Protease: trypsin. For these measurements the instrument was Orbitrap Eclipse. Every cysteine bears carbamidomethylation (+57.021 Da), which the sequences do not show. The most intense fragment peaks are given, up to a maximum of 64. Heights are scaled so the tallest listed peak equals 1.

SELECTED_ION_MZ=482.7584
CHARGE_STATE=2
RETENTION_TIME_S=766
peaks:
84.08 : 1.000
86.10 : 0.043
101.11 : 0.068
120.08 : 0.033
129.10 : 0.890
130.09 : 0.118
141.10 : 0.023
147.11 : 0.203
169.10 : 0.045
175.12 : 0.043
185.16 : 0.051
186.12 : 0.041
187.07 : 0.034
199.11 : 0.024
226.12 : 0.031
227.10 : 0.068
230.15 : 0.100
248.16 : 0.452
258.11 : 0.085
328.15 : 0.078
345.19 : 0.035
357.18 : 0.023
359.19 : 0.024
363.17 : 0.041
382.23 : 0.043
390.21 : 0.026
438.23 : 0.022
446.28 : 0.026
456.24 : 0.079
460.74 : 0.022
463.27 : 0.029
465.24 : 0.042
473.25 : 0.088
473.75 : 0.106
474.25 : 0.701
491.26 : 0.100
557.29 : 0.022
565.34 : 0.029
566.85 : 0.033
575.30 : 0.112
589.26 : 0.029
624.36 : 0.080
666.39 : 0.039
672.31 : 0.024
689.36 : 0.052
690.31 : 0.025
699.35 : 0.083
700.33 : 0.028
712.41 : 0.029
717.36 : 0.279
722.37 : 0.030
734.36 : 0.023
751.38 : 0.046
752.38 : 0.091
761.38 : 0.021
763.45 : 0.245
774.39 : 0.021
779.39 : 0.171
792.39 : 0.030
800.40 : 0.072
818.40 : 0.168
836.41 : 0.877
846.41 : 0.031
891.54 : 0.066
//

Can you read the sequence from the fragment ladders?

Since the precursor at m/z 482.7584 has charge 2+, its neutral mass is 963.502 Da.

y-ion series, C-terminus onward, starting at 19.018 (water plus a proton):
y1 147.11: +128.09 = K
y2 248.16: +101.05 = T
y4 474.25: +226.09 = a gap consistent with E + P
y5 575.30: +101.05 = T
y6 722.37: +147.07 = F
y7 779.39: +57.02 = G
y8 836.41: +57.02 = G
Taking the last y ion from MH+ leaves 128.10 = K

The b series goes from the N-terminus, and its starting value is a proton (1.007):
b2 186.12: +185.11 = a gap consistent with G + K
b4 390.21: +204.09 = a gap consistent with F + G
b5 491.26: +101.05 = T
b7 717.36: +226.10 = a gap consistent with E + P
b8 818.40: +101.04 = T
Final b -> MH+ less water: 128.10 = K

Result: KGGFT<gap 226.10>TK, incomplete where a mass is shown.

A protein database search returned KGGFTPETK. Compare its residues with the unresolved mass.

Gap 226.10 -> PE (226.095)
Whole peptide: calculated 963.503 Da, measured 963.502.

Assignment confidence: very strong, 99%
Fragment assignments:
mz,ion
84.08,imm. K-17
101.11,a1
120.08,imm. F
129.10,y1-18
130.09,y1-17
147.11,y1
169.10,b2-17
186.12,b2
199.11,TP internal
226.12,b3-17
227.10,PE internal
230.15,y2-18
248.16,y2
328.15,TPE internal
363.17,GGFT internal
390.21,b4
463.27,a5
473.25,b5-18
473.75,prec-18^2
474.25,y4
491.26,b5
557.29,y5-18
575.30,y5
689.36,a7
699.35,b7-18
700.33,b7-17
717.36,b7
722.37,y6
761.38,y7-18
779.39,y7
800.40,b8-18
818.40,b8
836.41,y8